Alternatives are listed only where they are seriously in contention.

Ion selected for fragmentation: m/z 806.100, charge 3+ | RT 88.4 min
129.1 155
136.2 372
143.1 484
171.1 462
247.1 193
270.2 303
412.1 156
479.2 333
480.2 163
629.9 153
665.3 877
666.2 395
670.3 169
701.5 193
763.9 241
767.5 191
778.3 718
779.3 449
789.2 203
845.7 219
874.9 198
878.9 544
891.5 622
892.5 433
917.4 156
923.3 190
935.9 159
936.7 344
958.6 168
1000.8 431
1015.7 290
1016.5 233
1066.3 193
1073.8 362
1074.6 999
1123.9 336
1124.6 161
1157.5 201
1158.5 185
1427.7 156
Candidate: GIVFEDVRVPAENVLIGEGAGFK
Est. probability: 90%
Modifications: none
Chemical formula: C110H174N28O33
Intensity explained: 63%
Cleavages seen: 10 of 22
Observed mass: 2415.278 Da
Order not shown by the fragments: G1-I2, V7-V9, P10-V14, G17-E18, G19-K23
What each peak is: y7 = 665.3, y8 = 778.3, y9 = 891.5, y17++ = 878.9, a2 = 143.1, b2 = 171.1, y8 iso1 = 779.3, y9 iso1 = 892.5, y19++ = 1000.8, y7 iso1 = 666.2, y20++ = 1073.8, y21++ = 1123.9, y5 = 479.2, b3 = 270.2, b9 = 1015.7, b14++ = 763.9, b9 iso1 = 1016.5, y14++ = 701.5, y18++ = 935.9, y1-H2O = 129.1

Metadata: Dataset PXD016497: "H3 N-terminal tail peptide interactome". Taxon: Xenopus laevis. Experimental condition: material: egg extract; extract: biotinylated H3.3 N-terminal tail peptide pull-down, streptavidin beads. The digestion used trypsin. MS2 spectra: HCD, acquired on Orbitrap Fusion. The fragment scans are low resolution (about ±0.5 m/z).